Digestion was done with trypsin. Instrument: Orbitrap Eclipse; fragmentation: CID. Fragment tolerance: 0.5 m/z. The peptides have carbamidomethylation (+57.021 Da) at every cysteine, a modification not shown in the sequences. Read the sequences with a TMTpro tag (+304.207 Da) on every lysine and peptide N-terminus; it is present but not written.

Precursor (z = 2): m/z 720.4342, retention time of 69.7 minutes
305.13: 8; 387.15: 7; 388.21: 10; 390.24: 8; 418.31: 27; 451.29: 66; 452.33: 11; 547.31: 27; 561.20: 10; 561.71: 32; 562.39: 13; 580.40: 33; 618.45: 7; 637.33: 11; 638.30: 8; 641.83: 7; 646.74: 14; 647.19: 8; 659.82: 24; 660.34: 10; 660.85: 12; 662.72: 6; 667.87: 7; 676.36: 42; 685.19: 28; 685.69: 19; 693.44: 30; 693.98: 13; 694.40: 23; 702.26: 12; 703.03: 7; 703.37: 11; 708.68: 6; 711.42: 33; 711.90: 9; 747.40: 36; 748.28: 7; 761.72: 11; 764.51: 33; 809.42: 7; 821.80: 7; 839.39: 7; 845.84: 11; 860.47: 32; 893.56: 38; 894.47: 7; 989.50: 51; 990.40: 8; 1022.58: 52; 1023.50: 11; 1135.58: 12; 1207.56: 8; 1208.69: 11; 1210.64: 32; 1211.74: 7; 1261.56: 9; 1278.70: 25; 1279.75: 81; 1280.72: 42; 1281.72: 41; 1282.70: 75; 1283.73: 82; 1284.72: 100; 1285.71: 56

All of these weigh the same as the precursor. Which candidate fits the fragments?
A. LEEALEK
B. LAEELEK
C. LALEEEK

Choose A, LEEALEK. Ion matches (b and y): 12 for A, 9 for B and 6 for C.

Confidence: very high, 99%
Matched peaks:
451.29: y1
580.40: y2
693.44: y3
764.51: y4
893.56: y5
1022.58: y6
418.31: b1
547.31: b2
676.36: b3
747.40: b4
860.47: b5
989.50: b6
562.39: y2-H2O
390.24: a1
711.42: precursor-H2O++
452.33: y1 iso1
748.28: b4 iso1
894.47: y5 iso1
990.40: b6 iso1
1023.50: y6 iso1